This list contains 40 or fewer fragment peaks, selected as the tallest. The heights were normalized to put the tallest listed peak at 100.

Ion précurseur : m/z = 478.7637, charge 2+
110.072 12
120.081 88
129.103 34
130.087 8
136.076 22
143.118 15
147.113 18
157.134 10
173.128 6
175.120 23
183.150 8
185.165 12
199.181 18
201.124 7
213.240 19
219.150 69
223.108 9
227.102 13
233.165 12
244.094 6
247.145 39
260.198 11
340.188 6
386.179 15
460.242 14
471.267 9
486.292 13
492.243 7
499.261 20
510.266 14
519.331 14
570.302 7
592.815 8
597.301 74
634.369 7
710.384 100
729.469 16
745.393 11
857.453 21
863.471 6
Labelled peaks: {"F immonium": 120.08, "internal IS-CO": 173.13, "y1+": 175.12, "internal IS": 201.12, "a2+": 219.15, "b2+": 247.15, "y4+": 510.27, "y5+": 597.30, "y6+": 710.38, "y7+": 857.45}
Candidates:
1) VFISSTFR 0.99
Modified residues: none
Molecular formula: C45H69N11O12
Explained intensity: 54%
Bond coverage: 5 of 7
Source protein: Telomerase protein component 1 (tep1, A0A8M3AXG0)
Organism: Danio rerio

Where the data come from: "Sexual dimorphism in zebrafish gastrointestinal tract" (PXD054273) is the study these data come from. Material from Danio rerio was analysed. Sample conditions: material: gastrointestinal tract. Enzymatic digestion was performed using trypsin. MS/MS on Q Exactive HF, fragmentation by HCD.